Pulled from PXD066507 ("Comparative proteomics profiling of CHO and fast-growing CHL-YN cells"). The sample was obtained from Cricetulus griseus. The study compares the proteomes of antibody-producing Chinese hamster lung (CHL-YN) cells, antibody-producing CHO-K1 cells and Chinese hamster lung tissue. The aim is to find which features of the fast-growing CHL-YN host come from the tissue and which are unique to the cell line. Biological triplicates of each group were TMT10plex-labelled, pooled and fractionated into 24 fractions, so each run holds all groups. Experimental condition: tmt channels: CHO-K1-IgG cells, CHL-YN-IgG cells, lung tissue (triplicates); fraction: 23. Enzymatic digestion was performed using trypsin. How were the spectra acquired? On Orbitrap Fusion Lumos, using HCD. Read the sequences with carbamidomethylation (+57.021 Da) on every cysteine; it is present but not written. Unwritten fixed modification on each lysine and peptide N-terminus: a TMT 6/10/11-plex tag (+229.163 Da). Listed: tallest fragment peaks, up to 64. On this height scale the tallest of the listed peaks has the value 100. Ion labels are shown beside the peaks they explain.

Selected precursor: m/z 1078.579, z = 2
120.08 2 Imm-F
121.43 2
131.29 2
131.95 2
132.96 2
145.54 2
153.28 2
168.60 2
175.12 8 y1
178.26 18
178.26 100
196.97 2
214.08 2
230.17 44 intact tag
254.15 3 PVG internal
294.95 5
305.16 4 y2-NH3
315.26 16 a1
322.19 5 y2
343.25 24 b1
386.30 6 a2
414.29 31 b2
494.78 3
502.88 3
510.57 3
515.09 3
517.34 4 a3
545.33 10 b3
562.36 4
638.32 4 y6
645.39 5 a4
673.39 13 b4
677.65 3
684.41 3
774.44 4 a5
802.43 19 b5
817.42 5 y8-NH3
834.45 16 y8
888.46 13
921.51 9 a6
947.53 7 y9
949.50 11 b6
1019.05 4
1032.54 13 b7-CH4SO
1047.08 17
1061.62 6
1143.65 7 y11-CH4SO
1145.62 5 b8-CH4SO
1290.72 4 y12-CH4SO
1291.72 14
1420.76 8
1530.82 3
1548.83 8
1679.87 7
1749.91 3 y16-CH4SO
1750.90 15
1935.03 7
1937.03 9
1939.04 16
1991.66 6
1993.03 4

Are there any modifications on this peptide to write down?
The answer is yes: oxidation on M7.

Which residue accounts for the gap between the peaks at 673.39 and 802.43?
The two peaks differ by 129.04; this matches glutamate (E), residue mass 129.04.

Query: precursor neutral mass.
M = (m/z − 1.00728) × 2 = 2155.143 Da.

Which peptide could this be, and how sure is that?
* LAMQEFM[Oxidation]ILPVGASTFR (99%)

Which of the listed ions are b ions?
b1, b2, b3, b4, b5 and b6.

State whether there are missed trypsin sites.
Zero missed sites.

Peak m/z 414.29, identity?
Assignment for m/z 414.29: b2, i.e. the first 2 residues (LA), charge 1+.